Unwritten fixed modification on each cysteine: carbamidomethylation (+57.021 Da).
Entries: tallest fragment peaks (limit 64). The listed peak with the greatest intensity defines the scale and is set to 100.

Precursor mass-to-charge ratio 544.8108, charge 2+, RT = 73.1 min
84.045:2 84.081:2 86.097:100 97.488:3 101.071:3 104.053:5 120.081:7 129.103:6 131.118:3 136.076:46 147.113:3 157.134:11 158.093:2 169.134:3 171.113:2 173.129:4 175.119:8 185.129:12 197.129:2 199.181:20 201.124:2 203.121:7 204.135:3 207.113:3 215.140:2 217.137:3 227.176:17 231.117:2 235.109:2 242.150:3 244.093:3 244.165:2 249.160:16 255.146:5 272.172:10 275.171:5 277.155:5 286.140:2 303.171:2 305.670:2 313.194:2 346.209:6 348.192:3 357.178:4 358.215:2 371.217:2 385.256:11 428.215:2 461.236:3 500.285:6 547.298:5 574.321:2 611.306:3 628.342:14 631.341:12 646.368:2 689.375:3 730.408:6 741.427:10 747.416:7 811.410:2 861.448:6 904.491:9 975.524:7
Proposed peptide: IAYLQDIPR (99%)
Molecular formula: C50H81N13O14
Precursor error: +4.1 ppm
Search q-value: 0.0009
Precursor neutral mass: 1087.607 Da
Peaks accounted for: y(1) (175.119); y(2) (272.172); y(3) (385.256); y(4) (500.285); y(5) (628.342); y(6) (741.427); y(6)++ (371.217); y(7) (904.491); y(8) (975.524); b(2) (185.129); b(3) (348.192); y(1)-NH3 (158.093); y(2)-NH3 (255.146); y(5)-H2O++ (305.670); a(2) (157.134); internal-AY-CO (207.113); internal-AY (235.109); internal-LQ (242.150); internal-QD (244.093); internal-YL-CO (249.160); internal-YL (277.155); internal-LQD (357.178); imm. Q-NH3 (84.045); imm. L/I (86.097); imm. Q (101.071); imm. Y (136.076)

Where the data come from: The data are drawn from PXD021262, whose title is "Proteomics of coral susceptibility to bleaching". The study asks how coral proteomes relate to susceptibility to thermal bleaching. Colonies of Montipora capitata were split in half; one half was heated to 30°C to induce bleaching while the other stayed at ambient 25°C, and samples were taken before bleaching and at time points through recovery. Sample conditions: organism: Montipora capitata; material: coral tissue and skeletal matrix. Cleaved with trypsin. Spectra from Q Exactive, fragmentation method HCD.